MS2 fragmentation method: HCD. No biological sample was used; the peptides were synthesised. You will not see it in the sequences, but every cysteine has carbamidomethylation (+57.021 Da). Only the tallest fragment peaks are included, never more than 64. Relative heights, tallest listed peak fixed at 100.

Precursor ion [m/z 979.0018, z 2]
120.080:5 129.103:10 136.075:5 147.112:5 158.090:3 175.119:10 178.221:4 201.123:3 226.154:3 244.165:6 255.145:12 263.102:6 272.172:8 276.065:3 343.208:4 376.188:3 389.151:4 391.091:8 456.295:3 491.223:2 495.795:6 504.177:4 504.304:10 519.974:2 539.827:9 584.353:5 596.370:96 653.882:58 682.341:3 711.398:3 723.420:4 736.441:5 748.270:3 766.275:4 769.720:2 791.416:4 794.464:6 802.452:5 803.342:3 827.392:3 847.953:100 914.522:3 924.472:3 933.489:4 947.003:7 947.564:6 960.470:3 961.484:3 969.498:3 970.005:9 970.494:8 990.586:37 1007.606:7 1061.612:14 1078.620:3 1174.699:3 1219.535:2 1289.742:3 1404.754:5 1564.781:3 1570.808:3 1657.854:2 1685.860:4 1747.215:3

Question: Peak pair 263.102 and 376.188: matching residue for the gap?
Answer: Gap of 113.086 observed, consistent with residue mass 113.084 for leucine or isoleucine (L/I).

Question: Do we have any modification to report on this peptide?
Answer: No, nothing to report.

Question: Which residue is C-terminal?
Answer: R, that is, arginine.

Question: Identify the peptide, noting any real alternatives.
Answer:
#1 FDLCDDLAPVARQLAPR, almost certain

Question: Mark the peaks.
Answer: {"imm. F": 120.080, "y1-NH3": 158.090, "y1": 175.119, "y2-NH3": 255.145, "b2": 263.102, "y2": 272.172, "int(CD)": 276.065, "y3": 343.208, "b3": 376.188, "int(DLC)": 389.151, "int(CDD)": 391.091, "y4": 456.295, "y9-NH3++": 495.795, "int(DLCD)": 504.177, "y9++": 504.304, "y10++": 539.827, "y5": 584.353, "y11++": 596.370, "y12++": 653.882, "y13++": 711.398, "y6-NH3": 723.420, "b6-H2O": 748.270, "b6": 766.275, "y14++": 791.416, "y7-NH3": 794.464, "y15++": 847.953, "prec-H2O++": 970.005, "prec-NH3++": 970.494, "y9-NH3": 990.586, "y9": 1007.606, "y10-NH3": 1061.612, "y11-NH3": 1174.699, "y12-NH3": 1289.742, "y13-NH3": 1404.754, "y14-NH3": 1564.781, "b15": 1685.860}

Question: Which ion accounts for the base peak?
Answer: Assignment for m/z 847.953: y15++, i.e. the last 15 residues (LCDDLAPVARQLAPR), charge 2+.